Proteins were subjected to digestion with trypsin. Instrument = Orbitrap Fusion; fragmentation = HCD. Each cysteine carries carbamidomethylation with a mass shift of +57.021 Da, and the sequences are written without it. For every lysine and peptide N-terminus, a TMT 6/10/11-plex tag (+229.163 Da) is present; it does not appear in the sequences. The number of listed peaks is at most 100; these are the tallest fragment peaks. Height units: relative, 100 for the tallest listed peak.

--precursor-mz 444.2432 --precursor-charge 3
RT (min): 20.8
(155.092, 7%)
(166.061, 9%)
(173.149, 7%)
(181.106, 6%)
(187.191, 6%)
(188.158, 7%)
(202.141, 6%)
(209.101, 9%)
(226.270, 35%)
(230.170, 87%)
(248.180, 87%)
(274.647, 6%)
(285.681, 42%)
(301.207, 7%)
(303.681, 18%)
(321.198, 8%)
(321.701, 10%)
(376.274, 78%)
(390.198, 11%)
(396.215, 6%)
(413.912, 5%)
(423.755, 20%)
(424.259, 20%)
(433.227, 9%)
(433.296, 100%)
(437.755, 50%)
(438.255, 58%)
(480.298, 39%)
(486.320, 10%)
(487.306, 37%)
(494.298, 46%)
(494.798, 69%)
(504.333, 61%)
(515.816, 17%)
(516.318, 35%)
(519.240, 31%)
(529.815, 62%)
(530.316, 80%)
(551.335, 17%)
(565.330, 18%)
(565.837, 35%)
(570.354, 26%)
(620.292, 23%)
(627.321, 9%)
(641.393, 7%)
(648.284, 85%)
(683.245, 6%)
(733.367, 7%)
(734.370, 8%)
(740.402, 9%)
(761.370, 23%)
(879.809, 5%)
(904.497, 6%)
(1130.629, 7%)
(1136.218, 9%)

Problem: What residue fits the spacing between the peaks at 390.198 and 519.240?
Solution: The peaks are 129.042 apart, matching glutamate (E) with residue mass 129.043.

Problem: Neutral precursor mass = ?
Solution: 1329.708 Da = 3 × (m/z − 1.00728).

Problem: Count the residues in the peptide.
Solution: 7 residues long.

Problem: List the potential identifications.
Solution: CEELHGK (almost certain)

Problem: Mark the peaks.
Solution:
230.170,intact tag
285.681,y3++
376.274,y1
390.198,b1
433.296,y2
519.240,b2
570.354,y3
620.292,a3
648.284,b3
761.370,b4